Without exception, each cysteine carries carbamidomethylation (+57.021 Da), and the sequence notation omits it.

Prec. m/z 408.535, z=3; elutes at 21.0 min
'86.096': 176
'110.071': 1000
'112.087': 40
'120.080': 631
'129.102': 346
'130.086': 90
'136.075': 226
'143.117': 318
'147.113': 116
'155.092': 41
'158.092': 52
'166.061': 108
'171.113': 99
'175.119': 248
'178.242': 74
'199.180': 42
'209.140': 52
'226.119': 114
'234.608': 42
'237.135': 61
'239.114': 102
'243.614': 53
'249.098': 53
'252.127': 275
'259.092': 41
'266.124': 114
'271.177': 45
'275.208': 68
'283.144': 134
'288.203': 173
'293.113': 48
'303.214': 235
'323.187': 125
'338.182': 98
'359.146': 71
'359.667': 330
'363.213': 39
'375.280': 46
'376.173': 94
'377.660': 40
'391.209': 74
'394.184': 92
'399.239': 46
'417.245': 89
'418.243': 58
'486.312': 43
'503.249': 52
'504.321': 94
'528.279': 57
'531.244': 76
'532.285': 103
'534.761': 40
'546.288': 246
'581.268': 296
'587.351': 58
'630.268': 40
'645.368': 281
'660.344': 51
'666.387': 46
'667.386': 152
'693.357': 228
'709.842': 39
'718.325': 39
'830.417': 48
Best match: HQQHFEEIR
Chance of being right: 99%
Not ruled out: -
Matched intensity: 43% | Bonds covered: 7 of 8 | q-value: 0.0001 | Precursor neutral mass: 1222.583 Da | Order not fixed by the main ion series: H1-Q2
Peak annotations:
imm(L/I): 86.096
imm(H): 110.071
imm(R-NH3): 112.087
imm(F): 120.080
y1-NH3: 158.092
y1: 175.119
b2-NH3: 249.098
int EE: 259.092
b2: 266.124
y2-NH3: 271.177
y2: 288.203
b3-H2O: 376.173
b3: 394.184
y3-H2O: 399.239
y3: 417.245
a4: 503.249
y4-H2O: 528.279
b4: 531.244
y8-H2O++: 534.761
y4: 546.288
y5: 693.357
y6: 830.417

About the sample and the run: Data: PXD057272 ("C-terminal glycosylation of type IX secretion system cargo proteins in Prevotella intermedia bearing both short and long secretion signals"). The sample originates from Prevotella intermedia ATCC 25611 = DSM 20706. The sample: strain: ATCC 25611; medium: brain-heart infusion and tryptic soy broth with hemin, vitamin K and cysteine; time: 24 h growth. Digestion: trypsin. Recorded on Orbitrap Fusion Lumos.